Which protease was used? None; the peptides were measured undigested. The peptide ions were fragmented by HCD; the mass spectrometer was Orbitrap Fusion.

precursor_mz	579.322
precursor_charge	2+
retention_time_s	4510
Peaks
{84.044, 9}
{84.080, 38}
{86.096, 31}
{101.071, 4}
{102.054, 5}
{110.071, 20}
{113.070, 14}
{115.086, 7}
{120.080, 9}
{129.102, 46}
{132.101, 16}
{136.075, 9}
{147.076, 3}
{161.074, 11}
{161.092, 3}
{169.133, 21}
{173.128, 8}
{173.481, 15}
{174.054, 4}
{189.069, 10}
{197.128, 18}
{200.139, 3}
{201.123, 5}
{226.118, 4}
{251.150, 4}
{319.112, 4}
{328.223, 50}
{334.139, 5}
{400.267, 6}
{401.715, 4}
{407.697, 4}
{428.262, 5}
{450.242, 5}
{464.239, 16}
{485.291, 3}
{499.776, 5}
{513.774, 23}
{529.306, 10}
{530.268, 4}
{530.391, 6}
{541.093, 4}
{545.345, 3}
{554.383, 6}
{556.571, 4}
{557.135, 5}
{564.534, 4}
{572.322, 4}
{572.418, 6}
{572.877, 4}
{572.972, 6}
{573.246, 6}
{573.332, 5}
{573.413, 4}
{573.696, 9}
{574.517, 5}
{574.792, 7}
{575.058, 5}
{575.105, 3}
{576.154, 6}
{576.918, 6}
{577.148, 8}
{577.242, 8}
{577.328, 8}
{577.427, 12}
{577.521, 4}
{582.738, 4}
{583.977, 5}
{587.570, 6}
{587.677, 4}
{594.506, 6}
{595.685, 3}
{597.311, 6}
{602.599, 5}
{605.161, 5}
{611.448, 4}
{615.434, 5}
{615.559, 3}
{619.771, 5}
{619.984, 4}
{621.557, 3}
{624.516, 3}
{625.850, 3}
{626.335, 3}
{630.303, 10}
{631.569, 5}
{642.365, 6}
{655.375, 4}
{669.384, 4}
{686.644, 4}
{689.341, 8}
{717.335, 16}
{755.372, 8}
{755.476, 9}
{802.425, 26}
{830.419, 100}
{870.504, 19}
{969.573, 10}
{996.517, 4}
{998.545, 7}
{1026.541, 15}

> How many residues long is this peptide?
Its length is 11 residues.

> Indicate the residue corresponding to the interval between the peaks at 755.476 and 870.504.
Taking the difference yields 115.028, in agreement with aspartate (D), residue mass 115.027.

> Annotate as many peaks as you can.
y1 +L at 132.101, y3 +PV at 328.223, y7 at 755.476, y8 +D at 870.504, y9 +V at 969.573, y9²⁺ at 485.291, b2 +GM at 189.069, b6 at 630.303, b7 +S at 717.335, b8 +I at 830.419, b9²⁺ +P at 464.239, b10 +V at 1026.541, b10²⁺ at 513.774, a2 at 161.074, a7 at 689.341, a8 at 802.425, a10 at 998.545, ARSI internal at 428.262, imm L/I at 86.096

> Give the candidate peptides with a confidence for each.
GMVDARSIPVL
Conf.: near certain, 99%
Could also be: none close

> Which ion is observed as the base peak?
m/z 830.419: b8, the first 8 residues (GMVDARSI), charge 1+.

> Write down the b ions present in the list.
b2, b6, b7, b8, b9 and b10.

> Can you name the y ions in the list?
y1, y3, y7, y8 and y9.